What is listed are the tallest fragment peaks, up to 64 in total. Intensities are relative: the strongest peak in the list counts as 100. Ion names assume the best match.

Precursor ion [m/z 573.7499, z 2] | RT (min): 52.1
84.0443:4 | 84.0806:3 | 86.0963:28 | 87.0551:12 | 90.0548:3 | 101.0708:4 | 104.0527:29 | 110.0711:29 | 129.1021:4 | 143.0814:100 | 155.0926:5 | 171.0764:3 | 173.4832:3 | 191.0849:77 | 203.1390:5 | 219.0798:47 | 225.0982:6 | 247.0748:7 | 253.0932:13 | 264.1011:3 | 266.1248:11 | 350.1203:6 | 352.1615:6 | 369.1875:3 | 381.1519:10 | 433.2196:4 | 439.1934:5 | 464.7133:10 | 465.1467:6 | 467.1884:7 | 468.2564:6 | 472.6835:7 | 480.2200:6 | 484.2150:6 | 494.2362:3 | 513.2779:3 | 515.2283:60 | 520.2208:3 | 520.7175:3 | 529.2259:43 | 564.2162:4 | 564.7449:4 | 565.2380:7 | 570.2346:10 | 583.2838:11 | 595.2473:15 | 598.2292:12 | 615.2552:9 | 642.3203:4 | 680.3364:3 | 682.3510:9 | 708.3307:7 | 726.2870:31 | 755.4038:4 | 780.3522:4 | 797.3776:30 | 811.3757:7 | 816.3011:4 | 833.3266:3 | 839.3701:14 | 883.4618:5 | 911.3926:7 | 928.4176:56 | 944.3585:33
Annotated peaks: Q-NH3 immonium = 84.0443, L/I immonium = 86.0963, y_1 = 90.0548, Q immonium = 101.0708, M immonium = 104.0527, H immonium = 110.0711, a_2 = 191.0849, y_2 = 203.1390, b_2 = 219.0798, internal DH-CO = 225.0982, internal MD = 247.0748, internal DH = 253.0932, internal HQ = 266.1248, b_3 = 350.1203, internal VDH = 352.1615, internal DHQ = 381.1519, y_8(2+) = 464.7133, b_4 = 465.1467, internal DVDH = 467.1884, y_4 = 468.2564, b_8(2+) = 472.6835, internal VDHQ = 480.2200, internal DHQI = 494.2362, b_9-H2O(2+) = 520.2208, b_9-NH3(2+) = 520.7175, b_9(2+) = 529.2259, b_5 = 564.2162, precursor-H2O(2+) = 564.7449, precursor-NH3(2+) = 565.2380, y_5 = 583.2838, y_6 = 682.3510, y_7-NH3 = 780.3522, y_7 = 797.3776, b_7 = 816.3011, y_8-NH3 = 911.3926, y_8 = 928.4176, b_8 = 944.3585
Proposed peptide: SMMDVDHQIA (99%)
Formula: C46H75N13O17S2 | Calculated monoisotopic mass: 1145.4845 Da | Precursor error: +0.6 ppm | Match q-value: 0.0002 | Organism: Homo sapiens | Observed mass: 1145.485 Da
Apparently also in the isolation window: RLQDEIQNM [z=2] - y_2 = 264.1011, b_4 = 513.2779, b_5 = 642.3203, b_6 = 755.4038, b_7 = 883.4618

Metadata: Species: Homo sapiens. Sample conditions: run type: fraction series; strain: SK-N-MC expressing HLA-A*02:01; material: cells; health: Ewing sarcoma; treatment: interferon gamma; dose: 100 IU/mL; time: 24 h; extract: HLA class I peptides (bb7.2 immunoprecipitation); fraction: 6. No protease was used to prepare these peptides. Fragmentation was carried out by HCD, with Orbitrap Fusion as the instrument.